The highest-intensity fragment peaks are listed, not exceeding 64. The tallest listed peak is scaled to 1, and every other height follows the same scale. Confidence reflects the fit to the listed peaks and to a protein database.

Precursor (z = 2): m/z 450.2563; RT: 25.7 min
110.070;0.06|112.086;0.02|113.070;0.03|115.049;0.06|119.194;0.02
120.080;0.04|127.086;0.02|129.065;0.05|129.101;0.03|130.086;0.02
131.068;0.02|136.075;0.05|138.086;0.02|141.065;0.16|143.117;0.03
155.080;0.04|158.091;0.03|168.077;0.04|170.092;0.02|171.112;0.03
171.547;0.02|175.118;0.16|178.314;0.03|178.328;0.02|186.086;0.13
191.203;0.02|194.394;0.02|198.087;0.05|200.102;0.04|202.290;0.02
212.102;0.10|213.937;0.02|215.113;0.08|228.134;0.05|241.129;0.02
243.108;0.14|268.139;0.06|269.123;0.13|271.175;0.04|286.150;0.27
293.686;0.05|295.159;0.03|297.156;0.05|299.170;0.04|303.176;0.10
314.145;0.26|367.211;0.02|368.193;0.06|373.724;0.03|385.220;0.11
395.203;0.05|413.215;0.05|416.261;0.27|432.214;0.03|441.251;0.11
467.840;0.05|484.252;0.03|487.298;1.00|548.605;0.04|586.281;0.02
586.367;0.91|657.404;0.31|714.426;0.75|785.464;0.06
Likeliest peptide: GGAGAVALQR - very high
Mods: none; Calculated mass: 898.4985 Da; Error: -0.5 ppm; Explained intensity: 79%; Measured neutral mass: 898.498 Da; Specificity: one end was not made by the enzyme; Order not shown by the fragments: none
Fragment ions: immonium R-NH3 112.09; b2 115.05; int. GA 129.07; int. AV-CO 143.12; a3 158.09; b3-H2O 168.08; int. AV 171.11; y1 175.12; b3 186.09; int. AGA 200.10; a4 215.11; int. GAV 228.13; b4 243.11; y2-NH3 286.15; y5²⁺ 293.69; int. AGAV 299.17; y2 303.18; b5 314.15; a6 385.22; b6-H2O 395.20; b6 413.22; y3 416.26; precursor-H2O²⁺ 441.25; b7 484.25; y4 487.30; y5 586.37; y6 657.40; y7 714.43; y8 785.46

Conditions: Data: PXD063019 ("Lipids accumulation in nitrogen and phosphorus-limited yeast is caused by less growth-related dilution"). Organisms in this study: Yarrowia lipolytica and Rhodotorula toruloides. Experimental condition: strain: IFO0880; material: cells; method: label-free data-dependent acquisition, Orbitrap Fusion Lumos. Enzyme: trypsin. Dissociation method: HCD.